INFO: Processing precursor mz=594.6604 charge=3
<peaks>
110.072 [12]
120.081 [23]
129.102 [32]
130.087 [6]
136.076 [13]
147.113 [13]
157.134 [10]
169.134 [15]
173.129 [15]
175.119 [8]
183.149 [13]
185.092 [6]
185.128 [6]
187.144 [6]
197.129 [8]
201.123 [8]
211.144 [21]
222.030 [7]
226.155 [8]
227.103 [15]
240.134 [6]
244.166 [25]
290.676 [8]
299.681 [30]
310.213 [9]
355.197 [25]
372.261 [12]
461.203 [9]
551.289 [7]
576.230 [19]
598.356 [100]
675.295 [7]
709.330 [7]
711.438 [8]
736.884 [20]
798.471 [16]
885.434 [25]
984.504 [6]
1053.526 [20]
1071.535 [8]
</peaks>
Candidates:
- LPVPSFEDVSIPEKPK [firm, 99%]
Formula: C83H132N18O25
Theoretical neutral mass: 1780.9611 Da
Mass error: -1.0 ppm
Intensity explained: 87%
Bonds covered: 9 of 15
Neutral mass: 1780.959 Da
Fragment annotation:
120.081 F immonium
129.102 y1-H2O
130.087 y1-NH3
147.113 y1
169.134 int. PV-CO
173.129 int. SI-CO
183.149 a2
185.092 int. PS
197.129 int. PV
201.123 int. SI
211.144 b2
226.155 y2-H2O
227.103 int. PE
244.166 y2
290.676 y5-H2O++
299.681 y5++
310.213 b3
355.197 int. PEK
372.261 y3
461.203 int. PSFE
576.230 int. PSFED
598.356 y5
675.295 int. PSFEDV
711.438 y6
736.884 y13++
798.471 y7
885.434 b8
984.504 b9
1053.526 b10-H2O
1071.535 b10

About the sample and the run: This one is from Homo sapiens. Conditions of this sample: material: kidney tissue; method: LC-MS/MS, Q Exactive HF. Fragmentation technique: HCD.